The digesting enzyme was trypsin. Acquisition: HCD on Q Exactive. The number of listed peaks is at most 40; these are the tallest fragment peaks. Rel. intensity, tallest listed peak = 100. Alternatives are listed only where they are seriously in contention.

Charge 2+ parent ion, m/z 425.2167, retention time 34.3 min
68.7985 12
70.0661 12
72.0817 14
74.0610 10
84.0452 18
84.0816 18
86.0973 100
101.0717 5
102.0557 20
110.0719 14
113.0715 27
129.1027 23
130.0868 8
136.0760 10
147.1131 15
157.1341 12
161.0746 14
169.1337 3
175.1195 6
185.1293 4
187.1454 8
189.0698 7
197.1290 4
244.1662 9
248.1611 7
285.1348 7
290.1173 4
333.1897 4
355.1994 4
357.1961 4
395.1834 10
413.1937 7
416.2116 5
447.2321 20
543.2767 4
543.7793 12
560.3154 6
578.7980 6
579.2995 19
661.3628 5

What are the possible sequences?
1. GMTLNSAR 99%

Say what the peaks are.
74.06 immonium T, 86.10 immonium L/I, 161.07 a2, 175.12 y1, 189.07 b2, 290.12 b3, 333.19 y3, 416.21 parent-H2O++, 447.23 y4, 560.32 y5, 661.36 y6

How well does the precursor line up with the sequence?
The theoretical m/z is 425.2160, which gives an error of +1.7 ppm.